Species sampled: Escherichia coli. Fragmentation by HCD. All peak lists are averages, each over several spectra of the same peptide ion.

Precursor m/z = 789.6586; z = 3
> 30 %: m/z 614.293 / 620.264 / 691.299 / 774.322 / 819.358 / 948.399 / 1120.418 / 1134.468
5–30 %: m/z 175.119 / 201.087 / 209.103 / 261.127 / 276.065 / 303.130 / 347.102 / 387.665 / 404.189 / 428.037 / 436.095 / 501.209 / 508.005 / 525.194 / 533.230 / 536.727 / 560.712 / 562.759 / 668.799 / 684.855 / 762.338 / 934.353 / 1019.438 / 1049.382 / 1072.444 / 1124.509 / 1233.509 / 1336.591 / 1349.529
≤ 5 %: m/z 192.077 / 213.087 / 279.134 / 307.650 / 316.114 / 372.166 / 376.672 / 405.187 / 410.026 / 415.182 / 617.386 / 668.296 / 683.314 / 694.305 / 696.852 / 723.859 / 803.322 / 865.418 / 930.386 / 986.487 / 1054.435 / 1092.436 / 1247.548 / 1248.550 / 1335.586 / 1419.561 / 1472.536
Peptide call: HAYELC[+57.0215]C[+57.0215]DALDAEGAASENDR - very strong
Mods: carbamidomethylation on C6 and carbamidomethylation on C7
Explained intensity: 77%
Order taken from the database: H1-A2, N19-D20
Ion assignments: y1 +R 175.119, y3 +ND 404.189, y4 +E 533.230, y5 +S 620.264, y6 +A 691.299, y7 +A 762.338, y8 +G 819.358, y9 +E 948.399, y10 +A 1019.438, y11 +D 1134.468, y12 +L 1247.548, b2 +HA 209.103, b3 +Y 372.166, b4 +E 501.209, b5 +L 614.293, b5++ 307.650, b6 +C[+57.0215] 774.322, b6++ 387.665, b7 +C[+57.0215] 934.353, b8 +D 1049.382, b8++ 525.194, b9 +A 1120.418, b9++ 560.712, b10 +L 1233.509, b12 +DA 1419.561, b14++ +EG 803.322, y9-H2O 930.386, a9 1092.436, int(AE) 201.087, int(C[+57.0215]D) 276.065, int(DAE) 316.114, int(C[+57.0215]DA) 347.102, int(DALD) 415.182, int(C[+57.0215]C[+57.0215]D) 436.095, y3 isotope 405.187, y12 isotope 1248.550